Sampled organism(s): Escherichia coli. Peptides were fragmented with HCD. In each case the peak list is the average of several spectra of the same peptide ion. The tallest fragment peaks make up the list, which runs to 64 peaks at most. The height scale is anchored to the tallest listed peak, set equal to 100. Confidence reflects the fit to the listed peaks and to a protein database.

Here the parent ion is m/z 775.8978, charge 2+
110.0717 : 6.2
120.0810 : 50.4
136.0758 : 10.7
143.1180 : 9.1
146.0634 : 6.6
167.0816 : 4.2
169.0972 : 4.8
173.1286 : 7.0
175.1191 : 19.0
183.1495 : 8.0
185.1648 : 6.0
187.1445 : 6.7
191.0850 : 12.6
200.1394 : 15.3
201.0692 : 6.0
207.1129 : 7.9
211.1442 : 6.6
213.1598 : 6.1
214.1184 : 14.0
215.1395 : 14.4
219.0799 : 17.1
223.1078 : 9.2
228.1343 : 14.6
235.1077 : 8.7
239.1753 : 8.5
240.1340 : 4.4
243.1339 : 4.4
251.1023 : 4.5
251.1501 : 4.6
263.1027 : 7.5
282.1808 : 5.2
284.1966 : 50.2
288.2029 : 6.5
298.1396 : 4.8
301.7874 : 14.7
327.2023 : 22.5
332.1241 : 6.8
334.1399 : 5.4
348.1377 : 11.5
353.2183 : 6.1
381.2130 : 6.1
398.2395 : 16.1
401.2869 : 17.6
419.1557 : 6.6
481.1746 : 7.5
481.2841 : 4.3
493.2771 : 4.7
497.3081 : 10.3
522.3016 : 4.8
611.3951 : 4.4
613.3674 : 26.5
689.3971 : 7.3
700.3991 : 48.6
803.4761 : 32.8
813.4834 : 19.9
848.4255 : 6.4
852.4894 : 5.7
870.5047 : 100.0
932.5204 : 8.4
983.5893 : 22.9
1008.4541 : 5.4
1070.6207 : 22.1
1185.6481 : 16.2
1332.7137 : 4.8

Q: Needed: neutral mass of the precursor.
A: (m/z − 1.00728) × 2 = 1549.781 Da.

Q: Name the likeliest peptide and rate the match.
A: MSFDSLGLSPDILR, probability 0.99

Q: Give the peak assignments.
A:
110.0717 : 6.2 [unassigned]
120.0810 : 50.4 [immonium F]
136.0758 : 10.7 [unassigned]
143.1180 : 9.1 [unassigned]
146.0634 : 6.6 [unassigned]
167.0816 : 4.2 [unassigned]
169.0972 : 4.8 [unassigned]
173.1286 : 7.0 [unassigned]
175.1191 : 19.0 [y1]
183.1495 : 8.0 [unassigned]
185.1648 : 6.0 [unassigned]
187.1445 : 6.7 [unassigned]
191.0850 : 12.6 [a2]
200.1394 : 15.3 [unassigned]
201.0692 : 6.0 [b2-H2O]
207.1129 : 7.9 [SF-CO internal]
211.1442 : 6.6 [unassigned]
213.1598 : 6.1 [unassigned]
214.1184 : 14.0 [unassigned]
215.1395 : 14.4 [unassigned]
219.0799 : 17.1 [b2]
223.1078 : 9.2 [unassigned]
228.1343 : 14.6 [unassigned]
235.1077 : 8.7 [SF internal]
239.1753 : 8.5 [unassigned]
240.1340 : 4.4 [unassigned]
243.1339 : 4.4 [unassigned]
251.1023 : 4.5 [unassigned]
251.1501 : 4.6 [unassigned]
263.1027 : 7.5 [FD internal]
282.1808 : 5.2 [unassigned]
284.1966 : 50.2 [LGL internal]
288.2029 : 6.5 [y2]
298.1396 : 4.8 [unassigned]
301.7874 : 14.7 [unassigned]
327.2023 : 22.5 [unassigned]
332.1241 : 6.8 [unassigned]
334.1399 : 5.4 [unassigned]
348.1377 : 11.5 [b3-H2O]
353.2183 : 6.1 [unassigned]
381.2130 : 6.1 [unassigned]
398.2395 : 16.1 [y7-H2O 2+]
401.2869 : 17.6 [y3]
419.1557 : 6.6 [unassigned]
481.1746 : 7.5 [b4]
481.2841 : 4.3 [unassigned]
493.2771 : 4.7 [unassigned]
497.3081 : 10.3 [unassigned]
522.3016 : 4.8 [unassigned]
611.3951 : 4.4 [unassigned]
613.3674 : 26.5 [y5]
689.3971 : 7.3 [unassigned]
700.3991 : 48.6 [y6]
803.4761 : 32.8 [unassigned]
813.4834 : 19.9 [y7]
848.4255 : 6.4 [unassigned]
852.4894 : 5.7 [y8-H2O]
870.5047 : 100.0 [y8]
932.5204 : 8.4 [unassigned]
983.5893 : 22.9 [y9]
1008.4541 : 5.4 [unassigned]
1070.6207 : 22.1 [y10]
1185.6481 : 16.2 [y11]
1332.7137 : 4.8 [y12]

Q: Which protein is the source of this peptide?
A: ATP-dependent RNA helicase RhlE (rhlE, P25888), residues 1 to 14.